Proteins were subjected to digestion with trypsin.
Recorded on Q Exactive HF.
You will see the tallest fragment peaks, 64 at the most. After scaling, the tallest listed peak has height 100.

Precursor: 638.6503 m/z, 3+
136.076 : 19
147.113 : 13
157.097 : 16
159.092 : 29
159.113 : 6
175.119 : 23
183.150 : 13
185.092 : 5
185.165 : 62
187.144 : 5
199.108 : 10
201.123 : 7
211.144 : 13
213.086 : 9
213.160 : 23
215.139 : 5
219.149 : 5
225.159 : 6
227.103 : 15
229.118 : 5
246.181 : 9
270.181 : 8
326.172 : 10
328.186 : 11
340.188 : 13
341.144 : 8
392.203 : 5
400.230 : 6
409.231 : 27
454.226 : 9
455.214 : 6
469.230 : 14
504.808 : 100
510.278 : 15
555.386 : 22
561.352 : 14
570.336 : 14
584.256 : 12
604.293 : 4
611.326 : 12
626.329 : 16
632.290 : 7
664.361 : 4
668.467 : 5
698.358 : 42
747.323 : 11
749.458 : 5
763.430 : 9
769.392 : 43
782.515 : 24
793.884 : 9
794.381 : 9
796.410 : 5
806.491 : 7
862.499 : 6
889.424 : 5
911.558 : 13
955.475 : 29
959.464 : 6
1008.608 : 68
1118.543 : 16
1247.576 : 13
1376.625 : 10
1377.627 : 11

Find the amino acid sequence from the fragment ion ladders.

The precursor is at m/z 638.6503, its charge is 3+, and its neutral mass is 1912.929 Da.

y ladder as read from the C-terminus, with water plus a proton (19.018) as the base:
y1 175.119: +156.101 = R
y3 409.231: +234.112 = maybe A + Y, or F + S, or H + P; order not shown
y4 510.278: +101.047 = T
y5 611.326: +101.048 = T
y6 698.358: +87.032 = S
y7 769.392: +71.034 = A
y8 955.475: +186.083 = W
y9 1118.543: +163.068 = Y
y10 1247.576: +129.033 = E
y11 1376.625: +129.049 = E
The gap from the last y ion to the whole peptide (MH+) is 537.31, which corresponds to unidentified residues

Reading from the N-terminal end, the b series starts at a proton (1.007):
b2 213.160: +212.153 = maybe L/I + V; order not shown
b3 328.186: +115.026 = D
b? 796.410: +468.224 = unidentified residues
b? 959.464: +163.054 = Y

Given the precursor mass, the b ion at 328.186 and the y ion at 1376.625 break bonds that are 210.13 apart: maybe L/I + P; order not shown

These steps get as far as (212.153 Da)D(210.13 Da)EEYWASTT(234.112 Da)R, leaving the gaps open.

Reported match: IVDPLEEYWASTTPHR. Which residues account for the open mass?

The gap of 212.153 is IV, calculated 212.152.
The gap of 210.13 is PL, calculated 210.137.
The gap of 234.112 is PH, calculated 234.112.
Calculated mass 1912.932 Da; observed 1912.929 Da.

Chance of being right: 99%
Matched peaks: 136.076 = imm Y, 159.092 = imm W, 175.119 = y1, 183.150 = int(PL-28), 185.092 = int(DP-28), 185.165 = a2, 199.108 = int(TP), 211.144 = int(PL), 213.086 = int(DP), 213.160 = b2, 326.172 = int(DPL), 328.186 = b3, 340.188 = int(PLE), 392.203 = y3-17, 409.231 = y3, 455.214 = int(DPLE), 469.230 = int(PLEE), 510.278 = y4, 611.326 = y5, 632.290 = int(PLEEY), 698.358 = y6, 769.392 = y7, 793.884 = y13^2+, 794.381 = y13^2+ M+1, 796.410 = b7, 955.475 = y8, 959.464 = b8, 1118.543 = y9, 1247.576 = y10, 1376.625 = y11, 1377.627 = y11 M+1